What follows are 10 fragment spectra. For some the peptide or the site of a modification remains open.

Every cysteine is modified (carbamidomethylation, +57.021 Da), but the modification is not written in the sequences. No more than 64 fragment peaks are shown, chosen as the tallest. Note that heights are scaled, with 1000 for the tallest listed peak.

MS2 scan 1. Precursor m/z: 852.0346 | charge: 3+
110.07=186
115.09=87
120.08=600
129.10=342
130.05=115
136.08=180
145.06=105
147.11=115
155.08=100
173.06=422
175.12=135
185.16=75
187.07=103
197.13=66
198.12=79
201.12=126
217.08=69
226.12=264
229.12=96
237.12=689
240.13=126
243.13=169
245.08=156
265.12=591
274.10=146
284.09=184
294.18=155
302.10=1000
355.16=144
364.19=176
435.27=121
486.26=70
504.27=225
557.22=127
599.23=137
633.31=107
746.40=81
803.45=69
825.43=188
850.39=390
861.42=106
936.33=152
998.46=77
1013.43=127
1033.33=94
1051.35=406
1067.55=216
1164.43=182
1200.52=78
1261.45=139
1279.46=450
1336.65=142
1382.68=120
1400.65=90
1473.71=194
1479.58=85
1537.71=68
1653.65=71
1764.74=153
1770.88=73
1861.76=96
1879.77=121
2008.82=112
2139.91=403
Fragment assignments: 145.06 (a2), 173.06 (b2), 243.13 (y2-H2O), 274.10 (a3), 284.09 (b3-H2O), 302.10 (b3), 486.26 (y4-H2O), 504.27 (y4), 633.31 (y5), 746.40 (y6), 861.42 (y7), 936.33 (b8), 1033.33 (b9-H2O), 1051.35 (b9), 1164.43 (b10), 1261.45 (b11-H2O), 1279.46 (b11), 1479.58 (b13), 2139.91 (y18)
Interpretation: DGELPQEEDIDLSDVDLEKDEL, carrying a calcium ion in place of two protons (+37.947 Da) at an undetermined site (confidence 90%)

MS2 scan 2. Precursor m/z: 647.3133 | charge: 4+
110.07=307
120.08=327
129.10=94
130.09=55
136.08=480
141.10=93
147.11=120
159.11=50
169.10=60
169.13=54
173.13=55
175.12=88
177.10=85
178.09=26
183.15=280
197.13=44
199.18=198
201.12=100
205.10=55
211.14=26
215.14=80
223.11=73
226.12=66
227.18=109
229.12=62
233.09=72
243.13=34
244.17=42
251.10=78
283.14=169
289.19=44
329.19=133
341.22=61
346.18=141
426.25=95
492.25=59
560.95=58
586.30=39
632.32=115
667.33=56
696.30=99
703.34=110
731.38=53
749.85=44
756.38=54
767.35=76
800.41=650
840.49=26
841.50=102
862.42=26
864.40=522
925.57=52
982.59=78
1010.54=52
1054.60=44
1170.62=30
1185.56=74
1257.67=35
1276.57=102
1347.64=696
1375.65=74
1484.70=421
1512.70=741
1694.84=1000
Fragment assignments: 110.07 (imm H), 136.08 (imm Y), 175.12 (y1), 226.12 (PAG internal), 329.19 (y3), 492.25 (y4), 560.95 (y15 3+), 632.32 (y6-CH4SO), 696.30 (y6), 703.34 (y7-CH4SO), 767.35 (y7), 800.41 (y8-CH4SO), 864.40 (y8), 1010.54 (y10-CH4SO), 1276.57 (b11), 1347.64 (a12), 1375.65 (b12), 1484.70 (a13), 1512.70 (b13)
Interpretation: AAPIY(+79.97)NPVIPCVHPIPAGM(+15.99)YPGR (confidence 70%)

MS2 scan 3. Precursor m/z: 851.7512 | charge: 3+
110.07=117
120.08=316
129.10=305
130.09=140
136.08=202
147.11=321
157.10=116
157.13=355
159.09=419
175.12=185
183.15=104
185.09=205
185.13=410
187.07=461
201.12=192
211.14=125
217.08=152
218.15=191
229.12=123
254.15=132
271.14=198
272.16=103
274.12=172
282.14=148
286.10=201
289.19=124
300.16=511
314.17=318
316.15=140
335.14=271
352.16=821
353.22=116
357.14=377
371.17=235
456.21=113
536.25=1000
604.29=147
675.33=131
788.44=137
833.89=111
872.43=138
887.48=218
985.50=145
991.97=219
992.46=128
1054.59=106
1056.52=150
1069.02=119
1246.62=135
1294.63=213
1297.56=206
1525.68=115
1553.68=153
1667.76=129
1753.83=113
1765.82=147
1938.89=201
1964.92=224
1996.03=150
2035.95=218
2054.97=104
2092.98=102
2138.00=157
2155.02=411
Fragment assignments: 129.10 (y1-H2O), 130.09 (y1-NH3), 147.11 (y1), 187.07 (b2), 201.12 (y2-NH3), 218.15 (y2), 272.16 (a3), 282.14 (b3-H2O), 289.19 (y3), 300.16 (b3), 604.29 (y6), 675.33 (y7), 887.48 (y9), 991.97 (y22 2+), 1297.56 (b14), 1525.68 (a18), 1553.68 (b18), 1753.83 (y19), 1765.82 (b20), 1964.92 (y22-H2O), 2035.95 (y23-H2O), 2138.00 (y24-NH3), 2155.02 (y24)
Interpretation: EGLVTAGTASGISDGAGAIVLAGEEAAK and a calcium ion in place of two protons (+37.947 Da), position not fixed by the fragments (confidence 45%); else EGIVTAGTASGISDGAGAIVLAGEEAAK + a calcium ion in place of two protons (+37.947 Da) (site open) (confidence 45%)
Leucine and isoleucine cannot be told apart here.

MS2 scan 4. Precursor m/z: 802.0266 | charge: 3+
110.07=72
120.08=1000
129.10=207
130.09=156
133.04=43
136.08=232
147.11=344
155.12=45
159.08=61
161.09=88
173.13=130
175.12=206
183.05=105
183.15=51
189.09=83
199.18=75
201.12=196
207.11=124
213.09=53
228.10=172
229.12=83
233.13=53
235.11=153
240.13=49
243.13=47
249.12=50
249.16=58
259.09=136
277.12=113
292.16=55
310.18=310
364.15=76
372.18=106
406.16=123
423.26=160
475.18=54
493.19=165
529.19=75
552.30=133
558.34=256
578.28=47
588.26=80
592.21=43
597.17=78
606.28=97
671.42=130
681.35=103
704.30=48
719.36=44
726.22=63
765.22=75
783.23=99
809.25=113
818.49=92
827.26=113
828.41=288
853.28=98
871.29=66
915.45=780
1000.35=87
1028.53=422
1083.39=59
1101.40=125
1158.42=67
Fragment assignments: 120.08 (imm F), 129.10 (y1-H2O), 130.09 (y1-NH3), 136.08 (imm Y), 147.11 (y1), 159.08 (TG internal), 161.09 (a2), 173.13 (SL-CO internal), 189.09 (b2), 201.12 (SL internal), 207.11 (SF-CO internal), 213.09 (DP internal), 235.11 (SF internal), 243.13 (EL internal), 249.12 (TF internal), 259.09 (EE internal), 277.12 (FE internal), 292.16 (y2-H2O), 310.18 (y2), 364.15 (SFE internal), 372.18 (EEL internal), 406.16 (FEE internal), 423.26 (y3), 493.19 (SFEE internal), 552.30 (y4), 681.35 (y5), 828.41 (y6), 853.28 (b8-H2O), 871.29 (b8), 915.45 (y7), 1000.35 (b9-H2O), 1028.53 (y8), 1101.40 (b10-H2O), 1158.42 (b11-H2O)
Interpretation: TSTDPDETFTGSLLSFEELYK with an aluminium ion in place of three protons (+23.958 Da); the site is not settled (confidence 90%)

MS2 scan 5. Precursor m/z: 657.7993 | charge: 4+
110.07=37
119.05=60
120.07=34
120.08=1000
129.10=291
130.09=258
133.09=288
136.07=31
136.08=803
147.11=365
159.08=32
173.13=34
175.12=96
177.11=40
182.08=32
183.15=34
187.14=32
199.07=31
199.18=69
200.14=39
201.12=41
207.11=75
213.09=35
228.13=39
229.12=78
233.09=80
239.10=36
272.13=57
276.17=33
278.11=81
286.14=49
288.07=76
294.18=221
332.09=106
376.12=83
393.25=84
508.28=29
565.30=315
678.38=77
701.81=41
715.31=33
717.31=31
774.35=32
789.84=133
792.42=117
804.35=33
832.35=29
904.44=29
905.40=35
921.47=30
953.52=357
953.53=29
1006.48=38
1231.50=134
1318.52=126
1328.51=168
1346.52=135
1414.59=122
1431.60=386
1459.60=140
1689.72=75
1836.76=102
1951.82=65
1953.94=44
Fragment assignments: 120.08 (imm F), 129.10 (y1-H2O), 130.09 (y1-NH3), 136.08 (imm Y), 147.11 (y1), 173.13 (LS-CO internal), 200.14 (NL-CO internal), 201.12 (LS internal), 228.13 (NL internal), 229.12 (EV internal), 272.13 (GDV internal), 276.17 (y2-H2O), 278.11 (b2), 286.14 (LGD internal), 294.18 (y2), 393.25 (y3), 508.28 (y4), 565.30 (y5), 678.38 (y6), 792.42 (y7), 904.44 (y8-NH3), 921.47 (y8), 1318.52 (a12), 1328.51 (b12-H2O), 1346.52 (b12), 1431.60 (a13), 1459.60 (b13), 1689.72 (b15-H2O), 1836.76 (b16)
Interpretation: YNNEVEQGLSSSLFTENLGDVFK plus a calcium ion in place of two protons (+37.947 Da), site not determined (confidence 90%)

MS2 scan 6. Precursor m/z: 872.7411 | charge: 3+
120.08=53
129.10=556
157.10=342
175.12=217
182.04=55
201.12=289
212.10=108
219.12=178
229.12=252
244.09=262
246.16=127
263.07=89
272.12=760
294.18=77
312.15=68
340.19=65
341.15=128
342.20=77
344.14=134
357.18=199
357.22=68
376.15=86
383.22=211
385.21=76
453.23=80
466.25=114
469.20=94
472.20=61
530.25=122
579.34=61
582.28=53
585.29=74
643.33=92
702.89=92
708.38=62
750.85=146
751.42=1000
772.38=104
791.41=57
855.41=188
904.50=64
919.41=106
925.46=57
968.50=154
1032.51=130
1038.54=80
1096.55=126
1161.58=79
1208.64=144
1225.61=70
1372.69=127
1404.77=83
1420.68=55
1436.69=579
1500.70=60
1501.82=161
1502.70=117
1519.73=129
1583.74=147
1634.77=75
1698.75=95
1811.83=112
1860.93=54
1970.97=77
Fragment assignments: 129.10 (a2), 157.10 (b2), 175.12 (y1), 246.16 (y2), 272.12 (b3), 341.15 (PNE internal), 342.20 (LLD internal), 344.14 (DLD internal), 357.18 (LDQ internal), 357.22 (a4), 376.15 (LDM(+15.99) internal), 383.22 (y3), 385.21 (b4), 469.20 (PNEQ internal), 472.20 (DLDQ internal), 750.85 (y12 2+), 919.41 (y7), 1500.70 (y12), 1583.74 (y13-CH4SO), 1698.75 (y14-CH4SO), 1811.83 (y15-CH4SO)
Interpretation: GVDLDQLLDM(+15.99)PNEQLM(+31.99)ELMHAR (confidence 20%); else GVDLDQLLDM(+15.99)PNEQLMELM(+31.99)HAR (confidence 15%)
Too few site-determining ions to place the modification firmly.

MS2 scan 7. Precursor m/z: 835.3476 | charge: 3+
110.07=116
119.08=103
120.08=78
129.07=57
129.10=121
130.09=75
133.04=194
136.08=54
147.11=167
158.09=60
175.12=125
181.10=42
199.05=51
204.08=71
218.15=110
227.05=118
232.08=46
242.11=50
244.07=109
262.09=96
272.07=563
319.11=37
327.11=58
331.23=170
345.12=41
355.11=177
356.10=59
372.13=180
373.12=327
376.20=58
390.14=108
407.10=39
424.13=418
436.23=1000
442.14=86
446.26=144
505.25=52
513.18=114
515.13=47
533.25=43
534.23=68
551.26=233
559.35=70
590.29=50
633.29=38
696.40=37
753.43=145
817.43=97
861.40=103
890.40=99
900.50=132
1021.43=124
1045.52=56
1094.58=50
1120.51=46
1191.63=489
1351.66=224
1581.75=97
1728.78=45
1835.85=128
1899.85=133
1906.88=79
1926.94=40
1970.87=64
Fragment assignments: 110.07 (imm H), 120.08 (imm F), 129.07 (AG internal), 129.10 (y1-H2O), 130.09 (y1-NH3), 133.04 (a1), 147.11 (y1), 204.08 (CA-CO internal), 218.15 (y2), 232.08 (CA internal), 244.07 (TC-H2O internal), 262.09 (TC internal), 272.07 (b2-NH3), 331.23 (y3), 372.13 (b3-H2O), 373.12 (b3-NH3), 390.14 (b3), 446.26 (y4), 559.35 (y5), 633.29 (PGHFGH internal), 696.40 (y6), 753.43 (y7), 900.50 (y8), 1094.58 (y10), 1191.63 (y11), 1351.66 (y12), 1581.75 (y14)
Interpretation: CQTCAGNMTECPGHFGHIDLAK (confidence 90%)

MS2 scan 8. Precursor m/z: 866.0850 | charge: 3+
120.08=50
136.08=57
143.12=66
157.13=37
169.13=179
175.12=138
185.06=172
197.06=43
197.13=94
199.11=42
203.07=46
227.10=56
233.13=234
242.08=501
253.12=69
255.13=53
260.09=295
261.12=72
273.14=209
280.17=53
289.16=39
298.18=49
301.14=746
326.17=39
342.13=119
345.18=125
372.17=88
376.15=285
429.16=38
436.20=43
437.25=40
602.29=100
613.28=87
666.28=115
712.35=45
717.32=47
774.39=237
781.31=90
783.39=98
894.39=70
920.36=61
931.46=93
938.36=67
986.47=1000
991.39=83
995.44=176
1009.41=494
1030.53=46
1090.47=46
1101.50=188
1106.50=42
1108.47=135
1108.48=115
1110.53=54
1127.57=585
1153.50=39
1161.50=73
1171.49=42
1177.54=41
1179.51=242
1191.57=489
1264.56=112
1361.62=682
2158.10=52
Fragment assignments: 175.12 (y1), 185.06 (b2-H2O), 203.07 (b2), 242.08 (b3-H2O), 260.09 (b3), 280.17 (PVT-H2O internal), 289.16 (y2), 298.18 (PVT internal), 436.20 (y3), 602.29 (y5-CH4SO), 666.28 (y5), 717.32 (y6-CH4SO), 781.31 (y6), 894.39 (y7), 920.36 (b9-H2O), 938.36 (b9), 991.39 (b10-H2O), 995.44 (y8), 1009.41 (b10), 1090.47 (b11-H2O), 1108.47 (b11), 1127.57 (y10-CH4SO), 1161.50 (b12-H2O), 1179.51 (b12), 1191.57 (y10)
Interpretation: DSGLPEDSLAVAILPVTLDTEM(+15.99)NR plus an aluminium ion in place of three protons (+23.958 Da), site not determined (confidence 90%)

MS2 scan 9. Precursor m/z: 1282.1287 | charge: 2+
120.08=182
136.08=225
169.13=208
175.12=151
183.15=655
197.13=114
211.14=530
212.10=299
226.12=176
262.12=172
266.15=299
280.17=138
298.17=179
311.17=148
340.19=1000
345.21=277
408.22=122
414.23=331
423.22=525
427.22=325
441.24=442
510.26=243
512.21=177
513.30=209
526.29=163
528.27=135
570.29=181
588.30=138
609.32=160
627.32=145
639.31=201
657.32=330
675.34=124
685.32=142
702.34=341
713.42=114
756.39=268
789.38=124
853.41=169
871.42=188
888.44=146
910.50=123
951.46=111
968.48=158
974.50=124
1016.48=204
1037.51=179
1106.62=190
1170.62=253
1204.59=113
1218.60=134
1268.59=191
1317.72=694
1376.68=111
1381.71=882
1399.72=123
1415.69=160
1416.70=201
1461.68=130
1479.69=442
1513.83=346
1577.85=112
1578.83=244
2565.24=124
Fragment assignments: 120.08 (imm F), 266.15 (b3-H2O), 280.17 (SPI-H2O internal), 298.17 (SPI internal), 311.17 (NPV internal), 340.19 (PIE internal), 345.21 (y3), 408.22 (NPVP internal), 414.23 (y4-H3PO4), 427.22 (SPIE internal), 441.24 (PIET internal), 512.21 (y4), 513.30 (y5-H3PO4), 526.29 (b5), 588.30 (PIETF internal), 609.32 (b6-H2O), 702.34 (PIETFN internal), 713.42 (y7-H3PO4), 756.39 (b7-H2O), 871.42 (b8-NH3), 888.44 (b8), 974.50 (y9-H3PO4), 1170.62 (y11-H3PO4), 1204.59 (y11-CH4SO), 1268.59 (y11), 1381.71 (y13-H3PO4), 1415.69 (y13-CH4SO), 1461.68 (y13-H2O), 1479.69 (y13), 1577.85 (y15-H3PO4)
Interpretation: VSPIETFNPVPNPVM(+15.99)NSLVS(+79.97)PTK (confidence 90%)

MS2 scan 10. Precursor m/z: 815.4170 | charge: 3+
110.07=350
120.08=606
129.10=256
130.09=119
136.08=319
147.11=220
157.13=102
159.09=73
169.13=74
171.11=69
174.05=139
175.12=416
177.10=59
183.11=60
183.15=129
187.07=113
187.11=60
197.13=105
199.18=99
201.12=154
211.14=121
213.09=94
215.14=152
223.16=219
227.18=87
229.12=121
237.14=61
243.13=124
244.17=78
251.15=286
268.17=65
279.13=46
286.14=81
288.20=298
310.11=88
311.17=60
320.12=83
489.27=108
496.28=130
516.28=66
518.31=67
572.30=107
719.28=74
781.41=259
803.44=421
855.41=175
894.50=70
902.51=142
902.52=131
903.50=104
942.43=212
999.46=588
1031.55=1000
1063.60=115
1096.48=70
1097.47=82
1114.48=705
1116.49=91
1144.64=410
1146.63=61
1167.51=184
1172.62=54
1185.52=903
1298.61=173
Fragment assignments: 110.07 (imm H), 136.08 (imm Y), 171.11 (LG internal), 175.12 (y1), 183.15 (IP-CO internal), 187.07 (AN(+0.98) internal), 199.18 (II-CO internal), 201.12 (LD-CO internal), 211.14 (IP internal), 215.14 (EI-CO internal), 223.16 (a2), 227.18 (II internal), 229.12 (LD internal), 243.13 (EI internal), 251.15 (b2), 268.17 (PLG internal), 286.14 (GLD internal), 288.20 (y2), 496.28 (PLGLD internal), 516.28 (b10 2+), 518.31 (b5), 803.44 (b8), 855.41 (y7), 902.51 (b9), 942.43 (y8), 999.46 (y9), 1031.55 (b10), 1096.48 (y10-H2O), 1097.47 (y10-NH3), 1114.48 (y10), 1144.64 (b11), 1167.51 (y11-H2O), 1185.52 (y11), 1298.61 (y12)
Interpretation: HIPLGLDGVEIIAN(+0.98)GSGSYMELR at M+2 (confidence 90%)

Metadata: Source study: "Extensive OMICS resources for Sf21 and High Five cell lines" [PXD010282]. Organisms in this study: Spodoptera frugiperda and Trichoplusia ni. Protease: trypsin. The software merged each recognised isotope cluster into one peak at charge 1.